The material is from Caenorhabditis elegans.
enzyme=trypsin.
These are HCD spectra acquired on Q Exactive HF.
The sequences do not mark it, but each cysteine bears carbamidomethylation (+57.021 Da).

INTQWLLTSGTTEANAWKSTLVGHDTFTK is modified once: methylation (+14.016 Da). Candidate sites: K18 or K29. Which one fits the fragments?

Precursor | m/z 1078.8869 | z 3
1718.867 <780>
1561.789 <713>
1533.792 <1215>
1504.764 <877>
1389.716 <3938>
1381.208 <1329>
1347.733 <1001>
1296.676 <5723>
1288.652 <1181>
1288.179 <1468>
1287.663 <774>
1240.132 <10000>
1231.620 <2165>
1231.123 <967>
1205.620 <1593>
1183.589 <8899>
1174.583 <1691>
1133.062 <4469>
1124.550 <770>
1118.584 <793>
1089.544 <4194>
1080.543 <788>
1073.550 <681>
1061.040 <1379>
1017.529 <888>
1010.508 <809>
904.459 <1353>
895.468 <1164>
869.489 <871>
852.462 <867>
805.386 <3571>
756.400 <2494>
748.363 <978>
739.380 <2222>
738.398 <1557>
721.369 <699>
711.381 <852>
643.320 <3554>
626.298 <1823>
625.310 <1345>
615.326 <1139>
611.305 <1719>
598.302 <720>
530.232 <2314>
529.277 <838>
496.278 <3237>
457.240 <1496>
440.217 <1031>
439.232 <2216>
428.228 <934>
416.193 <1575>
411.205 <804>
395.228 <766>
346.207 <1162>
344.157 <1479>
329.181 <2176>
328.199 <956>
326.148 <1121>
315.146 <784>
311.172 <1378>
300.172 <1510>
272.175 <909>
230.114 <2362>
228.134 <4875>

The modification is located at K18, i.e. INTQWLLTSGTTEANAWK(me)STLVGHDTFTK. A modification at K18 accounts for y4 at 496.278, y5 at 611.305 and y7 at 805.386, whereas one at K29 does not.

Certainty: 0.90
Ions assigned:
1240.132 → y23++
1183.589 → y22++
1296.676 → y24++
228.134 → b2
1133.062 → y21++
1089.544 → y20++
1389.716 → y25++
805.386 → y7
643.320 → b5
496.278 → y4
756.400 → b6
230.114 → int TQ
530.232 → int NTQW
739.380 → b6-NH3
439.232 → b4-H2O
329.181 → b3
1231.620 → y23-NH3++
626.298 → b5-NH3
611.305 → y5
1174.583 → y22-H2O++
1205.620 → y11
416.193 → int TQW
738.398 → b6-H2O
300.172 → int WL
457.240 → b4
344.157 → int NTQ
1061.040 → y19++
311.172 → b3-H2O
904.459 → y8
625.310 → b5-H2O
1381.208 → y25-NH3++
1533.792 → y13
895.468 → y16++
615.326 → a5
326.148 → int NTQ-H2O
440.217 → b4-NH3
1347.733 → y12
748.363 → y6
1231.123 → y23-H2O++
428.228 → int QWL
272.175 → int WL-CO
1017.529 → y9
869.489 → b7
852.462 → b7-NH3
529.277 → int TQWL
1010.508 → y18++
1118.584 → y10
1080.543 → y20-H2O++
315.146 → int QW
1718.867 → y15
1287.663 → y24-H2O++
1124.550 → y21-NH3++
395.228 → y3